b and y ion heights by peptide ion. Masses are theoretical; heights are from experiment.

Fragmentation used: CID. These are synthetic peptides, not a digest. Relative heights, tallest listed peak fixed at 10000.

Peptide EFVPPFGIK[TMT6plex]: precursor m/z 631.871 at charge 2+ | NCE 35
m/z:277.118, RelativeIntensity:1111, label:b2+ | m/z:376.276, RelativeIntensity:10000, label:y1+ | m/z:395.755, RelativeIntensity:1111, label:y5++ | m/z:473.239, RelativeIntensity:2776, label:b4+ | m/z:489.360, RelativeIntensity:3888, label:y2+
m/z:493.815, RelativeIntensity:3332, label:y7++ | m/z:546.381, RelativeIntensity:3888, label:y3+ | m/z:567.350, RelativeIntensity:1111, label:y8++ | m/z:570.292, RelativeIntensity:556, label:b5+ | m/z:693.450, RelativeIntensity:556, label:y4+
m/z:717.361, RelativeIntensity:1666, label:b6+ | m/z:774.382, RelativeIntensity:1666, label:b7+ | m/z:790.502, RelativeIntensity:1666, label:y5+ | m/z:887.466, RelativeIntensity:7220, label:b8+

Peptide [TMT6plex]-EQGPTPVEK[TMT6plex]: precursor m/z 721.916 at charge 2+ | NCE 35
m/z:351.223, RelativeIntensity:674, label:y4++ | m/z:359.213, RelativeIntensity:3147, label:b1+ | m/z:376.276, RelativeIntensity:7305, label:y1+ | m/z:401.747, RelativeIntensity:225, label:y5++ | m/z:450.274, RelativeIntensity:225, label:y6++
m/z:478.784, RelativeIntensity:225, label:y7++ | m/z:487.271, RelativeIntensity:4270, label:b2+ | m/z:505.318, RelativeIntensity:3035, label:y2+ | m/z:542.814, RelativeIntensity:562, label:y8++ | m/z:544.293, RelativeIntensity:3596, label:b3+
m/z:604.387, RelativeIntensity:899, label:y3+ | m/z:641.346, RelativeIntensity:1124, label:b4+ | m/z:701.440, RelativeIntensity:10000, label:y4+ | m/z:742.393, RelativeIntensity:3372, label:b5+ | m/z:802.487, RelativeIntensity:674, label:y5+
m/z:839.446, RelativeIntensity:562, label:b6+ | m/z:899.540, RelativeIntensity:3484, label:y6+ | m/z:938.514, RelativeIntensity:1798, label:b7+ | m/z:956.561, RelativeIntensity:4382, label:y7+ | m/z:1067.557, RelativeIntensity:7080, label:b8+
m/z:1084.620, RelativeIntensity:1349, label:y8+

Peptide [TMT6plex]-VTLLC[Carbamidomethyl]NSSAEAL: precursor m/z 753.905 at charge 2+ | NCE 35
m/z:329.239, RelativeIntensity:2500, label:b1+ | m/z:332.182, RelativeIntensity:1000, label:y3+ | m/z:403.219, RelativeIntensity:500, label:y4+ | m/z:430.286, RelativeIntensity:1000, label:b2+ | m/z:490.251, RelativeIntensity:1500, label:y5+
m/z:543.370, RelativeIntensity:8504, label:b3+ | m/z:577.283, RelativeIntensity:1000, label:y6+ | m/z:656.454, RelativeIntensity:10000, label:b4+ | m/z:691.326, RelativeIntensity:2500, label:y7+ | m/z:816.485, RelativeIntensity:6001, label:b5+
m/z:851.356, RelativeIntensity:3501, label:y8+ | m/z:930.528, RelativeIntensity:3001, label:b6+ | m/z:964.440, RelativeIntensity:2001, label:y9+ | m/z:1017.560, RelativeIntensity:5000, label:b7+ | m/z:1104.592, RelativeIntensity:4502, label:b8+
m/z:1175.629, RelativeIntensity:3501, label:b9+ | m/z:1178.572, RelativeIntensity:1000, label:y11+ | m/z:1304.672, RelativeIntensity:1500, label:b10+

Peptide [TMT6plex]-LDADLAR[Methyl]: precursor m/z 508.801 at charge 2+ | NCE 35
m/z:189.135, RelativeIntensity:1500, label:y1+ | m/z:260.172, RelativeIntensity:100, label:y2+ | m/z:343.254, RelativeIntensity:600, label:b1+ | m/z:373.256, RelativeIntensity:7500, label:y3+ | m/z:458.281, RelativeIntensity:3000, label:b2+
m/z:488.283, RelativeIntensity:200, label:y4+ | m/z:529.318, RelativeIntensity:300, label:b3+ | m/z:559.320, RelativeIntensity:2900, label:y5+ | m/z:644.345, RelativeIntensity:10000, label:b4+ | m/z:674.347, RelativeIntensity:1200, label:y6+
m/z:757.429, RelativeIntensity:2000, label:b5+ | m/z:828.466, RelativeIntensity:3101, label:b6+

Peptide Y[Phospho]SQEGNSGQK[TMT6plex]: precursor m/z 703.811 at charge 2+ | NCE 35
m/z:331.069, RelativeIntensity:1899, label:b2+ | m/z:376.276, RelativeIntensity:8198, label:y1+ | m/z:381.719, RelativeIntensity:200, label:y5++ | m/z:410.230, RelativeIntensity:200, label:y6++ | m/z:459.128, RelativeIntensity:3201, label:b3+
m/z:474.751, RelativeIntensity:500, label:y7++ | m/z:504.334, RelativeIntensity:1899, label:y2+ | m/z:538.780, RelativeIntensity:4700, label:y8++ | m/z:561.356, RelativeIntensity:6899, label:y3+ | m/z:582.296, RelativeIntensity:700, label:y9++
m/z:588.170, RelativeIntensity:5698, label:b4+ | m/z:645.192, RelativeIntensity:1600, label:b5+ | m/z:648.388, RelativeIntensity:6699, label:y4+ | m/z:759.234, RelativeIntensity:2500, label:b6+ | m/z:762.431, RelativeIntensity:2700, label:y5+
m/z:819.452, RelativeIntensity:10000, label:y6+ | m/z:846.267, RelativeIntensity:2300, label:b7+ | m/z:903.288, RelativeIntensity:600, label:b8+ | m/z:948.495, RelativeIntensity:4700, label:y7+ | m/z:1031.347, RelativeIntensity:2400, label:b9+
m/z:1076.553, RelativeIntensity:100, label:y8+

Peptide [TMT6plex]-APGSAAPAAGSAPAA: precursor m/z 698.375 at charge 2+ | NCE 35
m/z:258.145, RelativeIntensity:3799, label:y3+ | m/z:301.207, RelativeIntensity:600, label:b1+ | m/z:329.182, RelativeIntensity:600, label:y4+ | m/z:398.260, RelativeIntensity:100, label:b2+ | m/z:455.282, RelativeIntensity:300, label:b3+
m/z:473.235, RelativeIntensity:500, label:y6+ | m/z:542.314, RelativeIntensity:200, label:b4+ | m/z:544.273, RelativeIntensity:1100, label:y7+ | m/z:613.351, RelativeIntensity:700, label:b5+ | m/z:615.310, RelativeIntensity:500, label:y8+
m/z:712.362, RelativeIntensity:1700, label:y9+ | m/z:783.400, RelativeIntensity:500, label:y10+ | m/z:852.478, RelativeIntensity:1200, label:b8+ | m/z:854.437, RelativeIntensity:200, label:y11+ | m/z:923.515, RelativeIntensity:1200, label:b9+
m/z:980.536, RelativeIntensity:300, label:b10+ | m/z:1067.568, RelativeIntensity:1100, label:b11+ | m/z:1095.543, RelativeIntensity:500, label:y14+ | m/z:1138.605, RelativeIntensity:10000, label:b12+

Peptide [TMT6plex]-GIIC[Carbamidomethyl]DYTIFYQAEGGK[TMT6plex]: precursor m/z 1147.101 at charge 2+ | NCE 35
m/z:376.276, RelativeIntensity:952, label:y1+ | m/z:400.276, RelativeIntensity:2222, label:b2+ | m/z:433.297, RelativeIntensity:1111, label:y2+ | m/z:490.319, RelativeIntensity:3650, label:y3+ | m/z:513.360, RelativeIntensity:1270, label:b3+
m/z:619.361, RelativeIntensity:2063, label:y4+ | m/z:671.864, RelativeIntensity:317, label:y10++ | m/z:673.390, RelativeIntensity:1270, label:b4+ | m/z:690.398, RelativeIntensity:3333, label:y5+ | m/z:788.417, RelativeIntensity:10000, label:b5+
m/z:818.457, RelativeIntensity:1587, label:y6+ | m/z:951.481, RelativeIntensity:1587, label:b6+ | m/z:981.520, RelativeIntensity:3491, label:y7+ | m/z:1004.008, RelativeIntensity:317, label:y15++ | m/z:1052.528, RelativeIntensity:4443, label:b7+
m/z:1128.589, RelativeIntensity:5713, label:y8+ | m/z:1165.612, RelativeIntensity:1270, label:b8+ | m/z:1241.673, RelativeIntensity:1428, label:y9+ | m/z:1312.681, RelativeIntensity:2539, label:b9+ | m/z:1342.720, RelativeIntensity:2063, label:y10+
m/z:1475.744, RelativeIntensity:952, label:b10+ | m/z:1505.784, RelativeIntensity:3809, label:y11+ | m/z:1603.803, RelativeIntensity:952, label:b11+ | m/z:1620.811, RelativeIntensity:793, label:y12+ | m/z:1780.841, RelativeIntensity:159, label:y13+
m/z:1803.882, RelativeIntensity:317, label:b13+ | m/z:1893.925, RelativeIntensity:476, label:y14+ | m/z:1917.925, RelativeIntensity:159, label:b15+

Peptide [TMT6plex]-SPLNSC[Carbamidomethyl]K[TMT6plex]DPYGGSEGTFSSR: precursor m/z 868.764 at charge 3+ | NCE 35
m/z:317.202, RelativeIntensity:400, label:b1+ | m/z:527.339, RelativeIntensity:100, label:b3+ | m/z:623.355, RelativeIntensity:500, label:b7++ | m/z:641.382, RelativeIntensity:200, label:b4+ | m/z:654.321, RelativeIntensity:700, label:y6+
m/z:680.868, RelativeIntensity:10000, label:b8++ | m/z:810.926, RelativeIntensity:600, label:b10++ | m/z:839.437, RelativeIntensity:200, label:b11++ | m/z:858.923, RelativeIntensity:200, label:y14++ | m/z:888.445, RelativeIntensity:100, label:b6+
m/z:911.464, RelativeIntensity:100, label:b13++ | m/z:927.417, RelativeIntensity:200, label:y9+ | m/z:975.985, RelativeIntensity:800, label:b14++ | m/z:982.455, RelativeIntensity:300, label:y16++ | m/z:984.438, RelativeIntensity:600, label:y10+
m/z:1004.496, RelativeIntensity:100, label:b15++ | m/z:1039.476, RelativeIntensity:200, label:y17++ | m/z:1055.020, RelativeIntensity:200, label:b16++ | m/z:1128.554, RelativeIntensity:100, label:b17++ | m/z:1144.544, RelativeIntensity:1100, label:y19++
m/z:1147.501, RelativeIntensity:100, label:y11+ | m/z:1172.070, RelativeIntensity:200, label:b18++ | m/z:1215.586, RelativeIntensity:400, label:b19++ | m/z:1244.554, RelativeIntensity:7100, label:y12+ | m/z:1245.703, RelativeIntensity:3101, label:b7+
m/z:1359.581, RelativeIntensity:100, label:y13+ | m/z:1360.729, RelativeIntensity:200, label:b8+

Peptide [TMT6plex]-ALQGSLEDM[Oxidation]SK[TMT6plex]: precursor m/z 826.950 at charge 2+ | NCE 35
m/z:301.207, RelativeIntensity:1919, label:b1+ | m/z:376.276, RelativeIntensity:5049, label:y1+ | m/z:414.291, RelativeIntensity:3030, label:b2+ | m/z:463.308, RelativeIntensity:1515, label:y2+ | m/z:484.252, RelativeIntensity:404, label:y6++
m/z:542.350, RelativeIntensity:3132, label:b3+ | m/z:556.279, RelativeIntensity:505, label:y8++ | m/z:599.371, RelativeIntensity:1313, label:b4+ | m/z:610.343, RelativeIntensity:5352, label:y3+ | m/z:620.308, RelativeIntensity:404, label:y9++
m/z:676.850, RelativeIntensity:1010, label:y10++ | m/z:686.403, RelativeIntensity:2020, label:b5+ | m/z:725.370, RelativeIntensity:2524, label:y4+ | m/z:799.488, RelativeIntensity:7881, label:b6+ | m/z:854.413, RelativeIntensity:909, label:y5+
m/z:928.530, RelativeIntensity:4141, label:b7+ | m/z:967.497, RelativeIntensity:1010, label:y6+ | m/z:1043.557, RelativeIntensity:10000, label:b8+ | m/z:1054.529, RelativeIntensity:1010, label:y7+ | m/z:1111.550, RelativeIntensity:2222, label:y8+
m/z:1190.592, RelativeIntensity:303, label:b9+ | m/z:1239.609, RelativeIntensity:1212, label:y9+ | m/z:1277.625, RelativeIntensity:1414, label:b10+ | m/z:1352.693, RelativeIntensity:1010, label:y10+

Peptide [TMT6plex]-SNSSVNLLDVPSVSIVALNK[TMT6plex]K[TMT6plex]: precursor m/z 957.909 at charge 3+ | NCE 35
m/z:317.202, RelativeIntensity:793, label:b1+ | m/z:367.270, RelativeIntensity:317, label:y2++ | m/z:376.276, RelativeIntensity:952, label:y1+ | m/z:424.292, RelativeIntensity:317, label:y3++ | m/z:431.245, RelativeIntensity:793, label:b2+
m/z:480.834, RelativeIntensity:635, label:y4++ | m/z:516.352, RelativeIntensity:793, label:y5++ | m/z:518.277, RelativeIntensity:476, label:b3+ | m/z:565.887, RelativeIntensity:1111, label:y6++ | m/z:605.309, RelativeIntensity:1111, label:b4+
m/z:622.429, RelativeIntensity:317, label:y7++ | m/z:665.945, RelativeIntensity:1428, label:y8++ | m/z:704.378, RelativeIntensity:2222, label:b5+ | m/z:715.479, RelativeIntensity:476, label:y9++ | m/z:733.534, RelativeIntensity:1746, label:y2+
m/z:758.995, RelativeIntensity:159, label:y10++ | m/z:807.521, RelativeIntensity:7935, label:y11++ | m/z:818.421, RelativeIntensity:3174, label:b6+ | m/z:847.577, RelativeIntensity:3491, label:y3+ | m/z:857.056, RelativeIntensity:10000, label:y12++
m/z:914.569, RelativeIntensity:3650, label:y13++ | m/z:931.505, RelativeIntensity:2539, label:b7+ | m/z:960.661, RelativeIntensity:1270, label:y4+ | m/z:971.111, RelativeIntensity:793, label:y14++ | m/z:1027.653, RelativeIntensity:1428, label:y15++
m/z:1031.698, RelativeIntensity:3809, label:y5+ | m/z:1044.589, RelativeIntensity:2222, label:b8+ | m/z:1084.675, RelativeIntensity:1270, label:y16++ | m/z:1130.766, RelativeIntensity:4126, label:y6+ | m/z:1134.209, RelativeIntensity:793, label:y17++
m/z:1159.616, RelativeIntensity:8730, label:b9+ | m/z:1177.725, RelativeIntensity:635, label:y18++ | m/z:1221.241, RelativeIntensity:8252, label:y19++ | m/z:1243.850, RelativeIntensity:793, label:y7+ | m/z:1248.725, RelativeIntensity:1428, label:b20++
m/z:1258.684, RelativeIntensity:9521, label:b10+ | m/z:1278.262, RelativeIntensity:952, label:y20++ | m/z:1330.882, RelativeIntensity:2856, label:y8+ | m/z:1429.951, RelativeIntensity:159, label:y9+ | m/z:1516.983, RelativeIntensity:476, label:y10+
m/z:1541.837, RelativeIntensity:317, label:b13+ | m/z:1614.035, RelativeIntensity:3174, label:y11+ | m/z:1628.869, RelativeIntensity:159, label:b14+ | m/z:1713.104, RelativeIntensity:317, label:y12+ | m/z:1828.131, RelativeIntensity:317, label:y13+
m/z:1841.022, RelativeIntensity:317, label:b16+

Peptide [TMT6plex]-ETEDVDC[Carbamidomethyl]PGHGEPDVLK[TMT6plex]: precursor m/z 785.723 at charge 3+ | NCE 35
m/z:359.213, RelativeIntensity:300, label:b1+ | m/z:376.276, RelativeIntensity:1400, label:y1+ | m/z:400.758, RelativeIntensity:100, label:y5++ | m/z:460.260, RelativeIntensity:400, label:b2+ | m/z:489.360, RelativeIntensity:1200, label:y2+
m/z:562.319, RelativeIntensity:1400, label:y8++ | m/z:588.428, RelativeIntensity:3701, label:y3+ | m/z:589.303, RelativeIntensity:1500, label:b3+ | m/z:590.830, RelativeIntensity:400, label:y9++ | m/z:639.356, RelativeIntensity:2000, label:y10++
m/z:685.298, RelativeIntensity:4500, label:b10++ | m/z:703.455, RelativeIntensity:700, label:y4+ | m/z:704.330, RelativeIntensity:3701, label:b4+ | m/z:713.809, RelativeIntensity:3899, label:b11++ | m/z:719.372, RelativeIntensity:5601, label:y11++
m/z:778.330, RelativeIntensity:500, label:b12++ | m/z:800.508, RelativeIntensity:10000, label:y5+ | m/z:803.398, RelativeIntensity:800, label:b5+ | m/z:826.419, RelativeIntensity:900, label:y13++ | m/z:826.857, RelativeIntensity:1200, label:b13++
m/z:884.370, RelativeIntensity:2900, label:b14++ | m/z:918.425, RelativeIntensity:7900, label:b6+ | m/z:929.551, RelativeIntensity:1100, label:y6+ | m/z:933.904, RelativeIntensity:800, label:b15++ | m/z:986.572, RelativeIntensity:5200, label:y7+
m/z:990.446, RelativeIntensity:700, label:b16++ | m/z:998.978, RelativeIntensity:500, label:y16++ | m/z:1078.456, RelativeIntensity:3601, label:b7+ | m/z:1123.631, RelativeIntensity:300, label:y8+ | m/z:1180.652, RelativeIntensity:300, label:y9+
m/z:1232.530, RelativeIntensity:1899, label:b9+ | m/z:1277.705, RelativeIntensity:200, label:y10+

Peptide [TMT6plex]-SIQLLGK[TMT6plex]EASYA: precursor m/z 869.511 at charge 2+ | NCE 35
m/z:317.202, RelativeIntensity:526, label:b1+ | m/z:340.150, RelativeIntensity:316, label:y3+ | m/z:411.187, RelativeIntensity:211, label:y4+ | m/z:430.286, RelativeIntensity:842, label:b2+ | m/z:477.758, RelativeIntensity:211, label:y7++
m/z:540.230, RelativeIntensity:316, label:y5+ | m/z:558.345, RelativeIntensity:2737, label:b3+ | m/z:599.900, RelativeIntensity:1578, label:b7++ | m/z:654.872, RelativeIntensity:1895, label:y10++ | m/z:664.421, RelativeIntensity:5474, label:b8++
m/z:671.429, RelativeIntensity:2737, label:b4+ | m/z:699.940, RelativeIntensity:4631, label:b9++ | m/z:711.414, RelativeIntensity:842, label:y11++ | m/z:743.456, RelativeIntensity:8633, label:b10++ | m/z:784.513, RelativeIntensity:2842, label:b5+
m/z:824.987, RelativeIntensity:10000, label:b11++ | m/z:841.534, RelativeIntensity:2106, label:b6+ | m/z:897.488, RelativeIntensity:842, label:y6+ | m/z:954.509, RelativeIntensity:3999, label:y7+ | m/z:1067.593, RelativeIntensity:2211, label:y8+
m/z:1180.677, RelativeIntensity:2106, label:y9+ | m/z:1198.792, RelativeIntensity:211, label:b7+ | m/z:1308.736, RelativeIntensity:1053, label:y10+ | m/z:1327.835, RelativeIntensity:211, label:b8+ | m/z:1421.820, RelativeIntensity:632, label:y11+

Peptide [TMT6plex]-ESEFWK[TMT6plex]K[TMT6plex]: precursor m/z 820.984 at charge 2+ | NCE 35
m/z:359.213, RelativeIntensity:2400, label:b1+ | m/z:376.276, RelativeIntensity:3101, label:y1+ | m/z:446.245, RelativeIntensity:1300, label:b2+ | m/z:533.844, RelativeIntensity:3601, label:y4++ | m/z:575.287, RelativeIntensity:5000, label:b3+
m/z:598.366, RelativeIntensity:700, label:y5++ | m/z:633.350, RelativeIntensity:2900, label:b6++ | m/z:641.882, RelativeIntensity:10000, label:y6++ | m/z:722.356, RelativeIntensity:3101, label:b4+ | m/z:733.534, RelativeIntensity:6499, label:y2+
m/z:908.435, RelativeIntensity:2200, label:b5+ | m/z:919.613, RelativeIntensity:4099, label:y3+ | m/z:1066.681, RelativeIntensity:5298, label:y4+ | m/z:1195.724, RelativeIntensity:1200, label:y5+ | m/z:1265.693, RelativeIntensity:2900, label:b6+
m/z:1282.756, RelativeIntensity:4099, label:y6+

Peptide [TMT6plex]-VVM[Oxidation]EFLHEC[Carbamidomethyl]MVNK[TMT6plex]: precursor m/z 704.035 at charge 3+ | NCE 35
m/z:376.276, RelativeIntensity:5000, label:y1+ | m/z:428.307, RelativeIntensity:714, label:b2+ | m/z:490.319, RelativeIntensity:10000, label:y2+ | m/z:505.254, RelativeIntensity:1428, label:y6++ | m/z:551.302, RelativeIntensity:5713, label:b7++
m/z:573.784, RelativeIntensity:7144, label:y7++ | m/z:575.342, RelativeIntensity:1428, label:b3+ | m/z:589.387, RelativeIntensity:8569, label:y3+ | m/z:615.823, RelativeIntensity:5713, label:b8++ | m/z:630.326, RelativeIntensity:2142, label:y8++
m/z:695.838, RelativeIntensity:2856, label:b9++ | m/z:720.428, RelativeIntensity:5000, label:y4+ | m/z:761.359, RelativeIntensity:5713, label:b10++ | m/z:810.893, RelativeIntensity:9287, label:b11++ | m/z:851.453, RelativeIntensity:2856, label:b5+
m/z:867.914, RelativeIntensity:2142, label:b12++ | m/z:880.458, RelativeIntensity:9287, label:y5+ | m/z:891.433, RelativeIntensity:1428, label:y12++ | m/z:964.538, RelativeIntensity:7856, label:b6+ | m/z:1009.501, RelativeIntensity:6431, label:y6+
m/z:1146.560, RelativeIntensity:1428, label:y7+